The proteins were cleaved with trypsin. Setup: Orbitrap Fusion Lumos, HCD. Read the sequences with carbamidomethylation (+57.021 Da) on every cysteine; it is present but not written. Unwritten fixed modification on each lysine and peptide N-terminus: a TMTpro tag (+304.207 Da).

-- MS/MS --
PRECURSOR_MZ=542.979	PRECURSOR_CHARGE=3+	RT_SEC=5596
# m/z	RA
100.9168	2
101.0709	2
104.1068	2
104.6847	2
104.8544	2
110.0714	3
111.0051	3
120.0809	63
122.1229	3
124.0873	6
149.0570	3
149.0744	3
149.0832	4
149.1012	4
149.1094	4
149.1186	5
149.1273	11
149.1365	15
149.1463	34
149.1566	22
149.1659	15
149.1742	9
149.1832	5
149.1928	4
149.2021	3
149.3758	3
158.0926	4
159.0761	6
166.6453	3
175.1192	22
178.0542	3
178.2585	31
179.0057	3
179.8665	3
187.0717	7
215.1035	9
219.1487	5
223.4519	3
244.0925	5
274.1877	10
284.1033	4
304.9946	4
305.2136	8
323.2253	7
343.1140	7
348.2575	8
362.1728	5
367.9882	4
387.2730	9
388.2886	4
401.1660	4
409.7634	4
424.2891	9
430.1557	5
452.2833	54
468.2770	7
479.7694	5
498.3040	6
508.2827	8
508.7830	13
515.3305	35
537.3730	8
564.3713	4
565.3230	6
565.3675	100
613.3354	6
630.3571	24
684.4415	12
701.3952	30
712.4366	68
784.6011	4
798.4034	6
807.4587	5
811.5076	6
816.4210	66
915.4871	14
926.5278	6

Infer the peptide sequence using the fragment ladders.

The precursor has m/z 542.979 and charge 3+, which gives a neutral mass of 1625.915 Da.

The y series is read from the C-terminus and starts from water plus a proton (19.018):
y1 175.1192: +156.1014 = R
y2 274.1877: +99.0685 = V
y3 387.2730: +113.0853 = L/I
y4 515.3305: +128.0575 = Q
y5 630.3571: +115.0266 = D
y6 701.3952: +71.0381 = A
y7 816.4210: +115.0258 = D
y8 915.4871: +99.0661 = V
MH+ minus the last y ion: 711.44 = an unassigned stretch

b ladder, starting at 1.007 for a proton, read from the N-terminus:
b1 452.2833: +451.2760 = F with the terminal +304.21
b2 565.3675: +113.0842 = L/I
b3 712.4366: +147.0691 = F
b4 811.5076: +99.0710 = V
b5 926.5278: +115.0202 = D

Matched to FLFVDADQIVR, 1625.910 Da calc. Telling L from I takes more than these masses.

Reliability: high, 99%
Labelled peaks:
101.0709: imm Q
120.0809: imm F
158.0926: y1-NH3
159.0761: int(DA-CO)
175.1192: y1
187.0717: int(DA)
215.1035: int(VD)
244.0925: int(DQ)
274.1877: y2
305.2136: cleaved tag
362.1728: int(FVD)
387.2730: y3
401.1660: int(VDAD)
424.2891: a1
430.1557: int(DADQ)
452.2833: b1
498.3040: y4-NH3
515.3305: y4
537.3730: a2
565.3675: b2
613.3354: y5-NH3
630.3571: y5
684.4415: a3
701.3952: y6
712.4366: b3
811.5076: b4
816.4210: y7
915.4871: y8
926.5278: b5